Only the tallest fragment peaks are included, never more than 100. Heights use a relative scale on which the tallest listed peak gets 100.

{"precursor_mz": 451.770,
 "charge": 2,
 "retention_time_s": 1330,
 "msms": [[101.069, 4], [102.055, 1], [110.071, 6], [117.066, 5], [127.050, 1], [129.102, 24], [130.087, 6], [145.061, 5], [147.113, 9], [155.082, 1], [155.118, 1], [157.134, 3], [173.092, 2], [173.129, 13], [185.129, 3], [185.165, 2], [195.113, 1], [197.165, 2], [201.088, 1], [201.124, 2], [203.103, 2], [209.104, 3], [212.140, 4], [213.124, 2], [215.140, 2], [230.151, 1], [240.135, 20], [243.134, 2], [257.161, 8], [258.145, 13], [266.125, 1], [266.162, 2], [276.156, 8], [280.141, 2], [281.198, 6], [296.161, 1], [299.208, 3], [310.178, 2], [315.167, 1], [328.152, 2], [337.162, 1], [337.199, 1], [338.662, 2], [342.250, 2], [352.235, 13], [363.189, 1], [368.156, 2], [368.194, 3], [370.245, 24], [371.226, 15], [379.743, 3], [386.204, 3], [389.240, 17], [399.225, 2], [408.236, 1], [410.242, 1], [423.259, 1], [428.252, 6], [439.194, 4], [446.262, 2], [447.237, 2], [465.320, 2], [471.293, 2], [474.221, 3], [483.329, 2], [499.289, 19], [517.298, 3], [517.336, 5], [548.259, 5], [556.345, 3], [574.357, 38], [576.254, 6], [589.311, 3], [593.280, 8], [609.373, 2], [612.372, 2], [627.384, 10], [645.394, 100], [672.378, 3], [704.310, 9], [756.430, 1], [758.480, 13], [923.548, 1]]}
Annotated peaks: 102.055 Imm-E; 117.066 a2; 127.050 b2-H2O; 129.102 y1-H2O; 130.087 y1-NH3; 145.061 b2; 147.113 y1; 157.134 internal IA-CO; 173.129 internal SI-CO; 185.129 internal IA; 201.124 internal SI; 215.140 internal LE-CO; 230.151 a3; 240.135 b3-H2O; 243.134 internal LE; 257.161 internal AGK; 258.145 b3; 276.156 y2; 299.208 internal GKL; 368.194 b5-H2O; 370.245 internal IAGK; 371.226 y3-H2O; 379.743 y7^2+; 386.204 b5; 389.240 y3; 423.259 y8^2+; 428.252 internal GKLE; 517.336 y4; 556.345 y5-H2O; 574.357 y5; 609.373 b7-H2O; 627.384 b7; 645.394 y6; 756.430 b8; 758.480 y7
Leading candidate: GSIAGKLEK
Match confidence: almost certain
Alternatives: nothing close
Chemical formula: C39H71N11O13; Calculated mass: 901.5233 Da; Share of listed intensity explained: 71%; Bond coverage: 8 of 8; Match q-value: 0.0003; From protein: Inositol 1,4,5-trisphosphate-gated calcium channel ITPR1 (ITPR1, Q14643); Location: 454-462; Precursor neutral mass: 901.525 Da; Order taken from the database: none

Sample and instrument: Sample origin: Homo sapiens. No protease was used to prepare these peptides. Data acquired on Orbitrap Fusion.